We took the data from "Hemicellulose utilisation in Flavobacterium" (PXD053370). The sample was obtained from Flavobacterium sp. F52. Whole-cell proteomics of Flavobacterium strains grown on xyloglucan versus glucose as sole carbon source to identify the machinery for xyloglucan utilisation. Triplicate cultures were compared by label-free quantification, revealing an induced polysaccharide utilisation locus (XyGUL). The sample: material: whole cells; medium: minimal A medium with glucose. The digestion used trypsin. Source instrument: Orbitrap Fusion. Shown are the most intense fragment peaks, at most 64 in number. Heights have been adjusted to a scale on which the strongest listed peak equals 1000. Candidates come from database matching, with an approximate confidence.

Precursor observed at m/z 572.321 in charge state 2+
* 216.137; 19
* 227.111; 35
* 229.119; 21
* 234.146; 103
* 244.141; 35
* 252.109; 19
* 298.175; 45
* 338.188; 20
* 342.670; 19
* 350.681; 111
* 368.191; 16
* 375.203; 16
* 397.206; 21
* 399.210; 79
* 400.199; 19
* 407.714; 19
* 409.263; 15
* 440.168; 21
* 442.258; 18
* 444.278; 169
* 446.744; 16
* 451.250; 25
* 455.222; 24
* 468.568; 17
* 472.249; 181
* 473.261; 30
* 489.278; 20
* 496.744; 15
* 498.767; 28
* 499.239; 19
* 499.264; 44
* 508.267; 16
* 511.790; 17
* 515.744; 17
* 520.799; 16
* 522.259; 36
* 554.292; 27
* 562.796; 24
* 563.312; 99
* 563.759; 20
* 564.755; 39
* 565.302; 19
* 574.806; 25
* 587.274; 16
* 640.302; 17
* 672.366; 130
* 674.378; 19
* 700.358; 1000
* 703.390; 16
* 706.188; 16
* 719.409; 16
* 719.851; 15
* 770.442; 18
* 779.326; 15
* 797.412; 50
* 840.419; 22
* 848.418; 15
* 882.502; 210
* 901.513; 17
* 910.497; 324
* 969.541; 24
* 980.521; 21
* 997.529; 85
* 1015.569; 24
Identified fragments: 216.137 = y2-H2O | 234.146 = y2 | 298.175 = internal-PLS | 350.681 = b6++ | 399.210 = b7++ | 442.258 = y8-NH3++ | 444.278 = y4 | 446.744 = b8-H2O++ | 499.264 = b9++ | 563.312 = prec-H2O++ | 587.274 = b5 | 672.366 = a6 | 700.358 = b6 | 797.412 = b7 | 882.502 = a8 | 910.497 = b8 | 997.529 = b9
Match: NEKNTLPLSK, 0.80
Precursor neutral mass: 1142.627 Da